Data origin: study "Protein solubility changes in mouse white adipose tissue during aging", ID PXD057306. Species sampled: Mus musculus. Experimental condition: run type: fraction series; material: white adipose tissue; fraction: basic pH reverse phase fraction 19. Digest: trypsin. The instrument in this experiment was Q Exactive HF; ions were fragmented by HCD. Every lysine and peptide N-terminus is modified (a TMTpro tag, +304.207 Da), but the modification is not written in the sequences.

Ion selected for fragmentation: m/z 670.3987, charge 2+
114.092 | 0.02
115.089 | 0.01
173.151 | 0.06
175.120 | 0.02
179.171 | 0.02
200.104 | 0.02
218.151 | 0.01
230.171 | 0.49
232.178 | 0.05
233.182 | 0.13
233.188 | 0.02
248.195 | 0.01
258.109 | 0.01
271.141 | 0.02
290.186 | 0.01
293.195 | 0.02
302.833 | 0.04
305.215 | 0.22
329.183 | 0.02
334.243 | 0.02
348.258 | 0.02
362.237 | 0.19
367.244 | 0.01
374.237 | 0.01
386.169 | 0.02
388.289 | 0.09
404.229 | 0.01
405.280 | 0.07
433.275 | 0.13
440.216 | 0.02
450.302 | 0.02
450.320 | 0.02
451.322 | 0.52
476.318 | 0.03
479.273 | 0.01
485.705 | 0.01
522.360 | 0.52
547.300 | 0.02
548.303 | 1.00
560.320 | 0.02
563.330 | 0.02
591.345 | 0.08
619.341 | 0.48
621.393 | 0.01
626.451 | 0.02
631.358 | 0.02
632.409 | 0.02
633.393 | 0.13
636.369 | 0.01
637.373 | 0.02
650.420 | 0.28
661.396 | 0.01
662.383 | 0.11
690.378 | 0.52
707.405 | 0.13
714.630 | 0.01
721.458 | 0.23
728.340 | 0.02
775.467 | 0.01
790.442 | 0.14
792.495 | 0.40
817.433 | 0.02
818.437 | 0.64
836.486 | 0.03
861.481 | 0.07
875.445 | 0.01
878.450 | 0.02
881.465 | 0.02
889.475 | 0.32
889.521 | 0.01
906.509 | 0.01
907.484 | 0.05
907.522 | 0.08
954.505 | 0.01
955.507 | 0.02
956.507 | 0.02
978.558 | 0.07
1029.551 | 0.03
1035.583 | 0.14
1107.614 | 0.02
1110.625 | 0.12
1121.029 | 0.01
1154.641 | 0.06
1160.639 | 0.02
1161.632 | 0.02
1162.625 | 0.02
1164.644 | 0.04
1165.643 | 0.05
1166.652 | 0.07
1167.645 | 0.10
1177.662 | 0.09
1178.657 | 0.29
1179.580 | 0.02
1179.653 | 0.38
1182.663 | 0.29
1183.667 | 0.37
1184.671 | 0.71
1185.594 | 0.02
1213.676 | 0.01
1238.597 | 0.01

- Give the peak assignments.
    548.303 b3
  818.437 b6
  451.322 y1
  522.360 y2
  690.378 b5
  619.341 b4
  792.495 y5
  889.475 b7
  650.420 y3
  721.458 y4
  305.215 tag ion
  362.237 b1
  790.442 a6
  633.393 y3-NH3
  433.275 b2
  662.383 a5
  591.345 a4
  907.522 y6
  978.558 y7
  405.280 a2
  861.481 a7
  632.409 y3-H2O
  386.169 int(DAAQ)
  271.141 int(AAQ)
  334.243 a1
  200.104 int(AQ)
  775.467 y5-NH3
  661.396 parent-H2O++
  258.109 int(ADA)

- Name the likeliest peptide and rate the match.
  GADAAQAK
Estimated probability: 99%

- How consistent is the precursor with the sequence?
  Calc. m/z 670.3949, error +5.7 ppm.

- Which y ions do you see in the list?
  y1, y2, y3, y4, y5, y6 and y7.